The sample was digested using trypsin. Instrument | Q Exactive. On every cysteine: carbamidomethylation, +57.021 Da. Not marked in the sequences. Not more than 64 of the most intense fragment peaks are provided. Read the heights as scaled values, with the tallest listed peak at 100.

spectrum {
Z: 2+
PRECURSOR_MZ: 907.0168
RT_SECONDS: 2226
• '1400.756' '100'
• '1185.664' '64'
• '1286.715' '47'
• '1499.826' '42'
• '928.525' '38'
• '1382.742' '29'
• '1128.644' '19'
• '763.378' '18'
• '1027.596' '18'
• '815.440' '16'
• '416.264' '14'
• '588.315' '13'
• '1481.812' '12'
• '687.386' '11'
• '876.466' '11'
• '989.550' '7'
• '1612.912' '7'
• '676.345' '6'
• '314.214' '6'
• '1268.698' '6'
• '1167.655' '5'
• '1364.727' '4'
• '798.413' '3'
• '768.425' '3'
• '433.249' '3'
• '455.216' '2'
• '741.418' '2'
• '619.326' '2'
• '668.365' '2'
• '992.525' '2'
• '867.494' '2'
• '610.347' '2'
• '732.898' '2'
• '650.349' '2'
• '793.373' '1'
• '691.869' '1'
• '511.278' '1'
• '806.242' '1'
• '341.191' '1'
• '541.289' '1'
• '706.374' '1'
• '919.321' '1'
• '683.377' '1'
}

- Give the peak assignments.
  * 416.264 = y4
* 588.315 = y6 +GD
* 687.386 = y7 +V
* 815.440 = y8 +Q
* 928.525 = y9 +L
* 1027.596 = y10 +V
* 1128.644 = y11 +T
* 1185.664 = y12 +G
* 1286.715 = y13 +T
* 1400.756 = y14 +N
* 1499.826 = y15 +V
* 1612.912 = y16 +I
* 798.413 = y8-17
* 1167.655 = y12-18
* 1268.698 = y13-18
* 1382.742 = y14-18
* 1481.812 = y15-18
* 741.418 = y15-18^2
* 668.365 = b7-17
* 768.425 = b8-18
* 867.494 = b9-18

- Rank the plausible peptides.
  VTIVNTGTVLQVGDGIAR
Match probability: 99%

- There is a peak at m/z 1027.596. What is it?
  The identity of the m/z 1027.596 peak is y10: the last 10 residues (VLQVGDGIAR), charge 1+.

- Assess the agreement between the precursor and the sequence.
  Calculated m/z: 907.0125; error: +4.7 ppm.

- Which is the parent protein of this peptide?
  ATP synthase subunit alpha, chloroplastic (atpA, P56757), residues 24 to 41.